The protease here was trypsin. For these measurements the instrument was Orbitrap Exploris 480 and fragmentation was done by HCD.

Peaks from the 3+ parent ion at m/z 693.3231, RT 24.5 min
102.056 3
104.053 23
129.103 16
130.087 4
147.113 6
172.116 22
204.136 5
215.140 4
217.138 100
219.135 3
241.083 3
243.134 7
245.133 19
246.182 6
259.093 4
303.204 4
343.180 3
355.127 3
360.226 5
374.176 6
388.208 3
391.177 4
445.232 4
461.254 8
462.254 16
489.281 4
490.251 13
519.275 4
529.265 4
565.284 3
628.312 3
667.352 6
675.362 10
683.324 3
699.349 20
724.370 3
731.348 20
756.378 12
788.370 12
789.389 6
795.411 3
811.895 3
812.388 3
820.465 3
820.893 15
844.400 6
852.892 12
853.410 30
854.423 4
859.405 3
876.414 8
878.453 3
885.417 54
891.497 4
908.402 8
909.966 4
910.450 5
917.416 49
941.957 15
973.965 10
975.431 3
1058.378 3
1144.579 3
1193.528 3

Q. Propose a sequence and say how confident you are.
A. MIEENPAYRDFATM[+15.9949]M[+15.9949]VK
ID confidence: almost certain, 99%

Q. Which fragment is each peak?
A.
147.113,y1 +K
246.182,y2 +V
859.405,y7
731.348,y12^2+
788.370,y13^2+ +N
852.892,y14^2+ +E
917.416,y15^2+ +E
973.965,y16^2+ +I
245.133,b2 +MI
374.176,b3 +E
129.103,y1-18
130.087,y1-17
795.411,y7-64
699.349,y12-64^2+
820.893,y14-64^2+
885.417,y15-64^2+
908.402,y15-18^2+
941.957,y16-64^2+
217.138,a2
215.140,int. IE-28
241.083,int. EE-18
243.134,int. IE
259.093,int. EE
102.056,immonium E
104.053,immonium M

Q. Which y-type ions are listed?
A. y1, y2, y7, y12, y13, y14, y15 and y16.